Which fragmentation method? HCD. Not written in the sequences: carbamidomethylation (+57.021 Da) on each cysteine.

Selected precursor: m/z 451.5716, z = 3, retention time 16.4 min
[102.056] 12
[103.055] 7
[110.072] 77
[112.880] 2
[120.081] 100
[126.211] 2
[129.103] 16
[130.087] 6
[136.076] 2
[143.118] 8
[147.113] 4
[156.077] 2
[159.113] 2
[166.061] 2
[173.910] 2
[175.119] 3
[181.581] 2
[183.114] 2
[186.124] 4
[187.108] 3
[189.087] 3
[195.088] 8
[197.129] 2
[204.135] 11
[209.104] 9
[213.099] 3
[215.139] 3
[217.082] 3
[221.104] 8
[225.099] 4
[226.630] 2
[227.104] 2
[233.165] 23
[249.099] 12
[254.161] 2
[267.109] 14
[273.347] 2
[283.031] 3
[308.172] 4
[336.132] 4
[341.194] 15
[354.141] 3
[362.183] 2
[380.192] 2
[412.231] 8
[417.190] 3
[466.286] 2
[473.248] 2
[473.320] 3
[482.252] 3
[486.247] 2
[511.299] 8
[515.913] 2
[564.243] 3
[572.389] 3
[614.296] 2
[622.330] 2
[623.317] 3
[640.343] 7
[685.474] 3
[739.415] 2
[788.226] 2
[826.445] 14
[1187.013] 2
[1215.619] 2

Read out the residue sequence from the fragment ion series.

The precursor m/z of 451.5716 at charge 3+ translates to a neutral mass of 1351.693 Da.

y ions: C-terminus first, starting mass water plus a proton (19.018):
y1 147.113: +128.095 = K
y2 204.135: +57.022 = G
y3 341.194: +137.059 = H
y4 412.231: +71.037 = A
y5 511.299: +99.068 = V
y6 640.343: +129.044 = E
y7 739.415: +99.072 = V
y8 826.445: +87.030 = S
From the last y ion to the intact peptide (MH+): 526.26 = an open gap

Together the steps give (526.26 Da)SVEVAHGK, with each open stretch written as its mass.

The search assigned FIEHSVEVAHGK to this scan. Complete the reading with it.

FIEH weighs 526.254, for the gap of 526.26.
Its calculated mass is 1351.688 Da, and the precursor gives 1351.693.

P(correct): 0.99
What each peak is:
- Imm-E, 102.06
- Imm-H, 110.07
- Imm-F, 120.08
- y1-H2O, 129.10
- y1-NH3, 130.09
- y1, 147.11
- y2-H2O, 186.12
- y2-NH3, 187.11
- HG internal, 195.09
- y2, 204.14
- AH internal, 209.10
- HS internal, 225.10
- a2, 233.17
- EH-H2O internal, 249.10
- EH internal, 267.11
- VAH internal, 308.17
- EHS-H2O internal, 336.13
- y3, 341.19
- EHS internal, 354.14
- IEH-H2O internal, 362.18
- IEH internal, 380.19
- y4, 412.23
- y9-H2O++, 473.25
- y9++, 482.25
- y5, 511.30
- b5, 614.30
- y6-H2O, 622.33
- y6-NH3, 623.32
- y6, 640.34
- y7, 739.42
- y8, 826.45